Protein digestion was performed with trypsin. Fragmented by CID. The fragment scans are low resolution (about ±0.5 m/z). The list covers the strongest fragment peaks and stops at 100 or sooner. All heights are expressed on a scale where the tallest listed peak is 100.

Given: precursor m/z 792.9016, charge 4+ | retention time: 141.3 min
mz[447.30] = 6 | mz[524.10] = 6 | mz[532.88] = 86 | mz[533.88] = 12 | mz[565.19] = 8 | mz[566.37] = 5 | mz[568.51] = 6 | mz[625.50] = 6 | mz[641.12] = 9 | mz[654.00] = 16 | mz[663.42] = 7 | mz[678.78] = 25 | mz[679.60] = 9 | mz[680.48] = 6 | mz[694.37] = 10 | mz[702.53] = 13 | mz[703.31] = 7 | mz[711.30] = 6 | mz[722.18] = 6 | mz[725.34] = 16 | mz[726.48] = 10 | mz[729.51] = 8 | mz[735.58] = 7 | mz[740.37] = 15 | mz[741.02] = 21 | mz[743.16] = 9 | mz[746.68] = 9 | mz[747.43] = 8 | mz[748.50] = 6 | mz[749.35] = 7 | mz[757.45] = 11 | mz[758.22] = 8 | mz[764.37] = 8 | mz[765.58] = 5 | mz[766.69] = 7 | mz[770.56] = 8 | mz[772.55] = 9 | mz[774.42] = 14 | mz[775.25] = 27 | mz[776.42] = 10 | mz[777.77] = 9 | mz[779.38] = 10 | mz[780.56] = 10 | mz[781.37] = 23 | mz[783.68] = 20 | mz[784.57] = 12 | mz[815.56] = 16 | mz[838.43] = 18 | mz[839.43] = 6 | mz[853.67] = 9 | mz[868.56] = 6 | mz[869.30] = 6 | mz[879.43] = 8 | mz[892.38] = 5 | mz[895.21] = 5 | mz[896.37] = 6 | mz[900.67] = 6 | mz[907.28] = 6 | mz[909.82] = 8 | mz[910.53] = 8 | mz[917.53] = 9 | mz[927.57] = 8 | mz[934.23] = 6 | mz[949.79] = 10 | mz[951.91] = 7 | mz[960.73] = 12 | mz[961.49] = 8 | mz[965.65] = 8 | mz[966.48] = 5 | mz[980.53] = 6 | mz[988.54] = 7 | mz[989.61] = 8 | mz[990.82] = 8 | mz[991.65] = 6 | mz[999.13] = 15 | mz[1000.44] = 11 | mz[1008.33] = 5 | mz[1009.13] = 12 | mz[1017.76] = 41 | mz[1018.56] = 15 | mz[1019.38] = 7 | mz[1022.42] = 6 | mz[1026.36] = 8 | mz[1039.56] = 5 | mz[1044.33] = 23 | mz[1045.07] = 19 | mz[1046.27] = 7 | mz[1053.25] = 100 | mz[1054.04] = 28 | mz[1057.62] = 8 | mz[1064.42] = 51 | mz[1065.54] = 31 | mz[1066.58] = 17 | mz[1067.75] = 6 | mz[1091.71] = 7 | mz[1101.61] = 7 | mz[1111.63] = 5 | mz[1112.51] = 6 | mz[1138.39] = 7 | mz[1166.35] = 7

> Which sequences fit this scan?
C(+57.02)LLILQNSPSIHTLDLTGGAPELC(+57.02)DQFR (99%)

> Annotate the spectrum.
y(4) (565.19); y(5) +C(+57.02) (725.34); y(6) +L (838.43); y(8) +PE (1064.42); y(8)²⁺ (532.88); b(9) (1039.56); b(15)²⁺ (853.67); b(17)²⁺ +LT (960.73); b(19)²⁺ +GG (1017.76); b(20)²⁺ +A (1053.25); y(5) 13C (726.48); y(6) 13C (839.43)

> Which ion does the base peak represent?
The ion b(20)²⁺ gives the peak at m/z 1053.25; it corresponds to the first 20 residues (CLLILQNSPSIHTLDLTGGA), charge 2+.

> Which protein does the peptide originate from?
Uncharacterized protein (CGI_10003461, K1R0F9), residues 194 to 221 (other genes whose proteins hold it: 2).